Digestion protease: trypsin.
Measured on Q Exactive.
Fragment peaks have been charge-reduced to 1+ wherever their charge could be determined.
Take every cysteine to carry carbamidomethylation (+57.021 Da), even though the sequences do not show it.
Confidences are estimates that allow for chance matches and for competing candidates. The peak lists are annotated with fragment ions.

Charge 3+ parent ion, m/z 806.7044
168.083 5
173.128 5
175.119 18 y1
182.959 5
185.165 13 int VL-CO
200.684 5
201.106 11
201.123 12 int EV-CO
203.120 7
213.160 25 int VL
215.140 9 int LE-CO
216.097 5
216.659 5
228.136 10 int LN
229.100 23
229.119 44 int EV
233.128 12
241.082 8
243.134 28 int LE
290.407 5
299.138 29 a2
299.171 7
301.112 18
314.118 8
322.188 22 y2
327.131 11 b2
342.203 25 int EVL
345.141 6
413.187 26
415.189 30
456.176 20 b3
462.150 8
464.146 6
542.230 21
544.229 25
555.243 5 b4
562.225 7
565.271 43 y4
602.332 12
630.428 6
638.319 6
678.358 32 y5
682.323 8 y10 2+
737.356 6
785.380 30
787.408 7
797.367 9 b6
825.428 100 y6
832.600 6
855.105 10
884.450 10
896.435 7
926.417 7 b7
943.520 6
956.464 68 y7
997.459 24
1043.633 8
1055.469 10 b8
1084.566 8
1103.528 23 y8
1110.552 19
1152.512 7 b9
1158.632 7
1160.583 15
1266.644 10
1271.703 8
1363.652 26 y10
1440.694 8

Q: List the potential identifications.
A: YYEVLEEEPYFMFLNEFR, secure, 99%

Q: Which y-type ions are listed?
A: y1, y2, y4, y5, y6, y7, y8 and y10.

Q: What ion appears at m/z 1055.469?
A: The peak at m/z 1055.469 is the ion b8, which here means the first 8 residues (YYEVLEEE), charge 1+.